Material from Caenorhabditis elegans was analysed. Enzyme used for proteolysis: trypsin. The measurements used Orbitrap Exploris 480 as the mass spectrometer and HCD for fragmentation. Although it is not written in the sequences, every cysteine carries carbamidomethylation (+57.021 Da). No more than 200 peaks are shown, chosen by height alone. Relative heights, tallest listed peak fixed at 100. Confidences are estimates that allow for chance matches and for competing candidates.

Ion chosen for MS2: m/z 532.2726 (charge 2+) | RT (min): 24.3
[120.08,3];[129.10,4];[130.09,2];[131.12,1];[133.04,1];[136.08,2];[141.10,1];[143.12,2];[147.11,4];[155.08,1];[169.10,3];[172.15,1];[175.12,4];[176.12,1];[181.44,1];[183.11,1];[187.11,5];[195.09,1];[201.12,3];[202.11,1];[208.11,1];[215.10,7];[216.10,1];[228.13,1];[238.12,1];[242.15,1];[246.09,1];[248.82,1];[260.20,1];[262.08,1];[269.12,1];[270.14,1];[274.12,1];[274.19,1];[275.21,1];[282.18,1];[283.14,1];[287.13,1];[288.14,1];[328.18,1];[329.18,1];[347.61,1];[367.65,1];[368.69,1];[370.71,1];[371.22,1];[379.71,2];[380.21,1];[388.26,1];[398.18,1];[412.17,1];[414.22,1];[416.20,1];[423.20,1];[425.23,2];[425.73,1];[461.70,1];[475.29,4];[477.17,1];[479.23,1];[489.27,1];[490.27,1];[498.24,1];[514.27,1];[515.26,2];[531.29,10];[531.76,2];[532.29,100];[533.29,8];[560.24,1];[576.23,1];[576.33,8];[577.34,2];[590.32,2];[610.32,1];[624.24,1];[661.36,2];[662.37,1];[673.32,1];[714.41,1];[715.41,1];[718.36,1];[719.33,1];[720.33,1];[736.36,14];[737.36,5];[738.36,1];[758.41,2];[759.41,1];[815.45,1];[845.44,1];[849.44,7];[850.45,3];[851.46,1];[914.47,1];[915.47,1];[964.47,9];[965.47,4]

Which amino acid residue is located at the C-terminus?
Lysine [K].

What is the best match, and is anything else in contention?
1. VDICTSQIK: probable

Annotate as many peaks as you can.
129.10 is y1-H2O | 130.09 is y1-NH3 | 133.04 is imm(C(cam)) | 147.11 is y1 | 187.11 is a2 | 215.10 is b2 | 242.15 is int(QI) | 260.20 is y2 | 262.08 is int(CT) | 274.12 is int(IC) | 328.18 is b3 | 329.18 is int(SQI) | 368.69 is y6++ | 388.26 is y3 | 425.23 is y7++ | 475.29 is y4 | 576.33 is y5 | 577.34 is y5 M+1 | 718.36 is y6-H2O | 736.36 is y6 | 737.36 is y6 M+1 | 849.44 is y7 | 850.45 is y7 M+1 | 964.47 is y8 | 965.47 is y8 M+1